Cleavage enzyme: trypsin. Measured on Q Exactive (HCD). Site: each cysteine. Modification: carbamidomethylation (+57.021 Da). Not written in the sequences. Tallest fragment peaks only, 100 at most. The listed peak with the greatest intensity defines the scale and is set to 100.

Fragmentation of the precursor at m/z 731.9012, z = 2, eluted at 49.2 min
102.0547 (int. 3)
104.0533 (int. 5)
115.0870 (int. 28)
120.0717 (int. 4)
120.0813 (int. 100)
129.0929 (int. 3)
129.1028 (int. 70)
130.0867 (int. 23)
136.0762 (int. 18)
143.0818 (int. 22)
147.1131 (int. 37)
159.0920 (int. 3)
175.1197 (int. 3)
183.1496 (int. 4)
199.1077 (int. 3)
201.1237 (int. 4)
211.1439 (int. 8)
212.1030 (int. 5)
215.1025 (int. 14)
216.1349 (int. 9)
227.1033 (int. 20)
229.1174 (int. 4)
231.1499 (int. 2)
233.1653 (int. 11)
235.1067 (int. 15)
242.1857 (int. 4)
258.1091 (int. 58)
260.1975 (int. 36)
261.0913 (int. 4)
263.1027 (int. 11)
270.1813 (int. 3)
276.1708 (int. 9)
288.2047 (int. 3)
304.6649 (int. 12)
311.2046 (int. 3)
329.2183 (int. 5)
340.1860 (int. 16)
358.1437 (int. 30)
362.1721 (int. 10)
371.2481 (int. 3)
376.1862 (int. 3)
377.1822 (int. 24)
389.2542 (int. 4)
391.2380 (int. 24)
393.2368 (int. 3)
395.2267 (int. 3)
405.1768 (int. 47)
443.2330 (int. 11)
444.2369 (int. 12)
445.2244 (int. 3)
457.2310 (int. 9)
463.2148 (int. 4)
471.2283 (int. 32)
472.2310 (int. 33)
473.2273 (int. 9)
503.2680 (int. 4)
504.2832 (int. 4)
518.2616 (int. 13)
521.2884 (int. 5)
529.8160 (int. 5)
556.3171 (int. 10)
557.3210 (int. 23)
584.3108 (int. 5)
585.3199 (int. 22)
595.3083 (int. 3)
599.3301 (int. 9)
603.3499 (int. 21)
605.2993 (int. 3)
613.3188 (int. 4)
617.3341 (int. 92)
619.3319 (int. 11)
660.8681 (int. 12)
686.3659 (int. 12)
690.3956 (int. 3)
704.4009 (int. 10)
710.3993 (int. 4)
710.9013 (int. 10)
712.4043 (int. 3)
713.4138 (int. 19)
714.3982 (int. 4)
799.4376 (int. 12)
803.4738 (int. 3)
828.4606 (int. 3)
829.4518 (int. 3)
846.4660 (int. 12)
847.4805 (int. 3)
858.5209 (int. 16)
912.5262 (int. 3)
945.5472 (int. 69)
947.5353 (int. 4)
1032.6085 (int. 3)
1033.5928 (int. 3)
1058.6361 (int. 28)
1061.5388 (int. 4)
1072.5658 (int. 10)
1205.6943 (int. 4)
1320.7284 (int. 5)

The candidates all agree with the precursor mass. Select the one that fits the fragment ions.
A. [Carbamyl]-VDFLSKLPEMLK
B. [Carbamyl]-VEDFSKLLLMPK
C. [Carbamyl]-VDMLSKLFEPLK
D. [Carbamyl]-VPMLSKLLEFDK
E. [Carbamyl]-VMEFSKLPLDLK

The answer is A. Matching the b and y ions to the spectrum gives 19 for A, 4 for B, 8 for C, 4 for D and 5 for E.

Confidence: 0.90
Interpreted peaks: 147.1131 y1 | 260.1975 y2 | 391.2380 y3 | 617.3341 y5 | 858.5209 y7 | 945.5472 y8 | 1058.6361 y9 | 529.8160 y9²⁺ | 1205.6943 y10 | 603.3499 y10²⁺ | 1320.7284 y11 | 660.8681 y11²⁺ | 143.0818 b1 | 258.1091 b2 | 405.1768 b3 | 518.2616 b4 | 605.2993 b5 | 846.4660 b7 | 1072.5658 b9 | 129.1028 y1-H2O | 130.0867 y1-NH3 | 242.1857 y2-H2O | 599.3301 y5-H2O | 712.4043 y6-H2O | 828.4606 b7-H2O | 829.4518 b7-NH3 | 115.0870 a1 | 377.1822 a3 | 183.1496 internal LP-CO | 199.1077 internal PE-CO | 201.1237 internal LS | 211.1439 internal LP | 216.1349 internal SK | 227.1033 internal PE | 235.1067 internal DF-CO | 261.0913 internal EM | 263.1027 internal DF | 329.2183 internal LSK | 340.1860 internal LPE | 358.1437 internal PEM | 376.1862 internal DFL | 471.2283 internal LPEM | 102.0547 imm(E) | 104.0533 imm(M) | 120.0813 imm(F)